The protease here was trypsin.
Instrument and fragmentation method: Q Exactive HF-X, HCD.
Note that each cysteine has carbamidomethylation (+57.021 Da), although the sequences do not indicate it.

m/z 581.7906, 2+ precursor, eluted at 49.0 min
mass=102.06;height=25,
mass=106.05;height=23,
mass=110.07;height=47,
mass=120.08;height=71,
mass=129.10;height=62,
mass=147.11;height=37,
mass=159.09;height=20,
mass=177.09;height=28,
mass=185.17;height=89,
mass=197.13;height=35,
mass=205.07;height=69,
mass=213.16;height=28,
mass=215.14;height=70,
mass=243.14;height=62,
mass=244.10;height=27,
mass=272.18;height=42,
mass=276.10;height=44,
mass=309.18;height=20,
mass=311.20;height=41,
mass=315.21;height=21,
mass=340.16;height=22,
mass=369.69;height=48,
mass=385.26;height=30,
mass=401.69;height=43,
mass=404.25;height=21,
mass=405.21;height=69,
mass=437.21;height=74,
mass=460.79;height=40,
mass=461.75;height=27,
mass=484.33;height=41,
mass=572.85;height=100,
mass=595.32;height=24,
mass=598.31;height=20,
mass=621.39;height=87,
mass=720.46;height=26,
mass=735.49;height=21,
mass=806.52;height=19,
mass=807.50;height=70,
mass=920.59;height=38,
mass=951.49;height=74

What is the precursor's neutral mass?
1161.567 Da. Working: subtract the proton mass 1.00728 from the m/z, then multiply by 2.

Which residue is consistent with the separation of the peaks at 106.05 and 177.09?
For a gap of 71.04, the match is alanine (A), with residue mass 71.04.

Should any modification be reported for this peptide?
Yes. Mods: oxidation on M1.

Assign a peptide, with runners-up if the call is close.
M[+15.9949]GAEIFHALAS, probability 99%

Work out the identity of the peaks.
- y1, 106.05
- y2, 177.09
- b2, 205.07
- b3, 276.10
- b7^2+, 401.69
- b8^2+, 437.21
- immonium E, 102.06
- immonium H, 110.07
- immonium F, 120.08

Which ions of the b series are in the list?
b2, b3, b7 and b8.

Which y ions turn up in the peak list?
y1 and y2.

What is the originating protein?
Enolase (eno, A0A1D2K5L8, Brochothrix thermosphacta), residues 181 to 191.